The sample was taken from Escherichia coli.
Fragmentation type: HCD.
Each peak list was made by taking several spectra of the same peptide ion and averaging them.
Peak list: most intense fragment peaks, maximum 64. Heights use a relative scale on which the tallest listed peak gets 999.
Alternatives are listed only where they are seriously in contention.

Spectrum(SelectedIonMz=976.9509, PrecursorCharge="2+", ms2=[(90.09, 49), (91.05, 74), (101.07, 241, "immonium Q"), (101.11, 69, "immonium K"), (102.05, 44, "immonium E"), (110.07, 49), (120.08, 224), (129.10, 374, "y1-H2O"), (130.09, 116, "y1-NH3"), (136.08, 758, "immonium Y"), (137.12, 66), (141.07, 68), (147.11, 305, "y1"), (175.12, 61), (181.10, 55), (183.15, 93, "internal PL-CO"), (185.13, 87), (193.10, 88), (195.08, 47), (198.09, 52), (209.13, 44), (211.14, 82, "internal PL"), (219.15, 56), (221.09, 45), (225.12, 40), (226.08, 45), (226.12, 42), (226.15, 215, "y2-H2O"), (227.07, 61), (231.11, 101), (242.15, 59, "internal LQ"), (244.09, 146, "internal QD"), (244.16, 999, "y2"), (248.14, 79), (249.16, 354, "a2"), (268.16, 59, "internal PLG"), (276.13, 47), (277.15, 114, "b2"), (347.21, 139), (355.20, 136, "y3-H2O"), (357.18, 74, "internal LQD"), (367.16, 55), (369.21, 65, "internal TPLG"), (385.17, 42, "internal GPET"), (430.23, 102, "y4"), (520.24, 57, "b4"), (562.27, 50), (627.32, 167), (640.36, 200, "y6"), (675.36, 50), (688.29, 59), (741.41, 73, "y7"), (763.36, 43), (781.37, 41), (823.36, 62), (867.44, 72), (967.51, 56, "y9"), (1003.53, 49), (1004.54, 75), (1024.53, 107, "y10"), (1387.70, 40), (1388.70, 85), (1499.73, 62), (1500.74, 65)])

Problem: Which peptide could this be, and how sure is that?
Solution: YLQDY[Acetyl]GM[Oxidation]GPETPLGEPK
Certainty: near certain

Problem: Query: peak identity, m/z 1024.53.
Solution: What appears at m/z 1024.53 is y10, namely the last 10 residues (GPETPLGEPK), charge 1+.

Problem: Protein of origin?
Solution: Fumarate reductase flavoprotein subunit (frdA, P00363), residues 263 to 279.

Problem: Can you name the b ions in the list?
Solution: b2 and b4.

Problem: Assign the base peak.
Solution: m/z 244.16 is identified as y2, representing the last 2 residues (PK), charge 1+.